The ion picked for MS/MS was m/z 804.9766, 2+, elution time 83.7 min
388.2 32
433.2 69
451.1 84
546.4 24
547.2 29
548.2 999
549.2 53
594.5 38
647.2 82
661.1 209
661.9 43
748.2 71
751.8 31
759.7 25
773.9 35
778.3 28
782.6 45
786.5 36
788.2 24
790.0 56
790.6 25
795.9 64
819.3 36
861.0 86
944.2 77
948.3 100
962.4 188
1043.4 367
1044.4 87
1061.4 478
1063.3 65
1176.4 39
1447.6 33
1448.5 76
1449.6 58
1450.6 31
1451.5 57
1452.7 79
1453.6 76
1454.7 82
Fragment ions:
451.1: y1 +K[TMTpro]
548.2: y2 +P
647.2: y3 +V
748.2: y4 +T
819.3: y5 +A
948.3: y6 +E
1063.3: y7 +D
1176.4: y8 +L
661.1: b3 +[TMTpro]-QLD
790.0: b4 +E
861.0: b5 +A
962.4: b6 +T
1061.4: b7 +V
944.2: b6-18
1043.4: b7-18
795.9: precursor-18^2
549.2: y2 M+1
661.9: b3 M+1
Proposed sequence: [TMTpro]-QLDEATVPK[TMTpro]
Estimated probability: 0.99
Chemical formula: C59[13C]14H123N13[15N]4O22
Theoretical neutral mass: 1607.9380 Da
Precursor mass error: +0.4 ppm
Share of listed intensity explained: 75%
Cleavages seen: 8 of 8
Neutral mass: 1607.939 Da
Order not shown by the fragments: none

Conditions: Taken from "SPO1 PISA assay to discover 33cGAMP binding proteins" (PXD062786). Sample origin: Bacillus phage SPO1. Conditions of this sample: material: phage-infected cell lysate; extract: soluble protein after heat treatment (PISA); multiplexed conditions: buffer control, 3′3′-cGAMP 200 µM, 3′3′-cGG 200 µM; heat gradient 48–58 °C. Digestion enzyme: trypsin. Acquisition details: instrument Orbitrap Eclipse, fragmentation CID. Fragments were measured at unit resolution, so match them within 0.5 m/z.